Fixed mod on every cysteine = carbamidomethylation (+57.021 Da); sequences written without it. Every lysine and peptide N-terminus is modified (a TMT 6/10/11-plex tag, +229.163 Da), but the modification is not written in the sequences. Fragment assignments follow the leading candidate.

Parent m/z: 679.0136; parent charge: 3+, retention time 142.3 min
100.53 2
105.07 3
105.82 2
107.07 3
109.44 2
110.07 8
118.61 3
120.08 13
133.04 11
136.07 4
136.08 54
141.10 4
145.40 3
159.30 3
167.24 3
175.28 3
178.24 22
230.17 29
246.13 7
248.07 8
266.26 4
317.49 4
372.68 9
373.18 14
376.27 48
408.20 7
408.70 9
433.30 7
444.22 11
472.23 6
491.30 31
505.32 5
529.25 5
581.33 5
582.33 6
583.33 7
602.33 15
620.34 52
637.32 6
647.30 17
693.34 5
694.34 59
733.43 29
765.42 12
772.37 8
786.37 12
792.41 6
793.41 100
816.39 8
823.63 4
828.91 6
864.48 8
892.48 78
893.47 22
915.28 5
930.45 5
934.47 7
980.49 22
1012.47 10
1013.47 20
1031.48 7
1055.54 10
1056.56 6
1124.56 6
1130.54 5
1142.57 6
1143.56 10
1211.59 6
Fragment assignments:
mz,ion
120.08,F immonium
133.04,C(cam) immonium
136.08,Y immonium
230.17,whole tag
248.07,int SC
376.27,y1
491.30,y2
602.33,y3-H2O
620.34,y3
637.32,b3
694.34,b4
733.43,y4
765.42,a5
793.41,b5
828.91,y12-H2O 2+
864.48,a6
892.48,b6
980.49,y6
1055.54,b7
1124.56,b8-H2O
1142.57,b8
1143.56,y7
Best match: MEFGVVYSCLEDK
Chance of being right: 0.99
Elemental formula: C85[13C]8H145N17[15N]2O27S2
Precursor mass error: -0.9 ppm
Explained intensity: 66%
Organism: Felis catus

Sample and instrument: Taxonomy: Felis catus. Sample details: material: kidney cortex. The proteins were cleaved with trypsin. These spectra were measured on Orbitrap Fusion Lumos.